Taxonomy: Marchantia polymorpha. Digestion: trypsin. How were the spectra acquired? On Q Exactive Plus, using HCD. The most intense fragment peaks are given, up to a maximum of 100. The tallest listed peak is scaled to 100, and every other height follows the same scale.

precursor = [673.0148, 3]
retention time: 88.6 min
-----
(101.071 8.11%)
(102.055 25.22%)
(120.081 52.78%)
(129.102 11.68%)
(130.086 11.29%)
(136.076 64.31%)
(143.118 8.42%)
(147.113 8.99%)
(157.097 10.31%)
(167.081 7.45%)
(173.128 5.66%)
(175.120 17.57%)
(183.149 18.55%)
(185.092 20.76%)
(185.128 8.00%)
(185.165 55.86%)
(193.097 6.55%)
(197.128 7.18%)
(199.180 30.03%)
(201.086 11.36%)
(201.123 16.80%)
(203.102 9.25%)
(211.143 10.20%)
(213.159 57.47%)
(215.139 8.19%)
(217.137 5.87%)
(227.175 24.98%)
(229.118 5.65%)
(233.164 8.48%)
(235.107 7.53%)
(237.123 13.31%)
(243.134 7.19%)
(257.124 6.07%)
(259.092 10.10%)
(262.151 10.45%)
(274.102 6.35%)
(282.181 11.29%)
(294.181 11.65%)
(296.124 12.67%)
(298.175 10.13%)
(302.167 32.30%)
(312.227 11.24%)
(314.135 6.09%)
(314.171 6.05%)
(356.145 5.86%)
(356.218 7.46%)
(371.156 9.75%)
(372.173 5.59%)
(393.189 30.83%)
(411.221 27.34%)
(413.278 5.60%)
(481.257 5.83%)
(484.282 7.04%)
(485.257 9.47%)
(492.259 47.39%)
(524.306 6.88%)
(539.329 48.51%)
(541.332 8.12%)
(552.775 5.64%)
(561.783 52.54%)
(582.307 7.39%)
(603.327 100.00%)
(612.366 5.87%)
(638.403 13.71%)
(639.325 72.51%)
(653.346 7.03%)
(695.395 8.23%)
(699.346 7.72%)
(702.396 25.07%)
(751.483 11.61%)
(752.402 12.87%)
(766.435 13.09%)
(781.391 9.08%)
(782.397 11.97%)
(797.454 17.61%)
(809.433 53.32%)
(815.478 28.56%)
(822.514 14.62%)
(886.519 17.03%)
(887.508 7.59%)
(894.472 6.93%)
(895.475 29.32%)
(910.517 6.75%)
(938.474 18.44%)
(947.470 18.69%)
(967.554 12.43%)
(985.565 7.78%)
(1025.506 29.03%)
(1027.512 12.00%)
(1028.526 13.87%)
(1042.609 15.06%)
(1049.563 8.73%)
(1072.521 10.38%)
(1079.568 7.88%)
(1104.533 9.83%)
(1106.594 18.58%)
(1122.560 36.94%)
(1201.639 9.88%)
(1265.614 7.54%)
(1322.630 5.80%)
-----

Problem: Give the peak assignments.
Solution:
* 175.120 = y1 +R
* 262.151 = y2 +S
* 393.189 = y3 +M
* 492.259 = y4 +V
* 639.325 = y5 +F
* 809.433 = y7 +GL
* 938.474 = y8 +E
* 1025.506 = y9 +S
* 1122.560 = y10 +P
* 561.783 = y10²⁺
* 1322.630 = y12 +AE
* 227.175 = b2 +LL
* 356.218 = b3 +E
* 485.257 = b4 +E
* 582.307 = b5 +P
* 695.395 = b6 +I
* 766.435 = b7 +A
* 895.475 = b8 +E
* 1079.568 = b10 +PS
* 1265.614 = b12 +EG
* 552.775 = y10-H2O²⁺
* 199.180 = a2
* 274.102 = internal SEG
* 282.181 = internal PIA
* 296.124 = internal EPS-H2O
* 314.135 = internal EPS
* 314.171 = internal IAE
* 356.145 = internal EEP
* 371.156 = internal PSEG
* 372.173 = internal LEE
* 411.221 = internal EPIA
* 102.055 = E immonium
* 120.081 = F immonium

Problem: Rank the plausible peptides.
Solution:
1) LLEEPIAEPSEGLFVMSR | 99%

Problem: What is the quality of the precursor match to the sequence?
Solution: The error is -0.6 ppm, given a calculated m/z of 673.0152.

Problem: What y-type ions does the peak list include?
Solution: y1, y2, y3, y4, y5, y7, y8, y9, y10 and y12.

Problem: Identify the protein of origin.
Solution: Uncharacterized protein (AXG93_2175s1180, A0A176W800), residues 225 to 242 (shared; other genes: 1).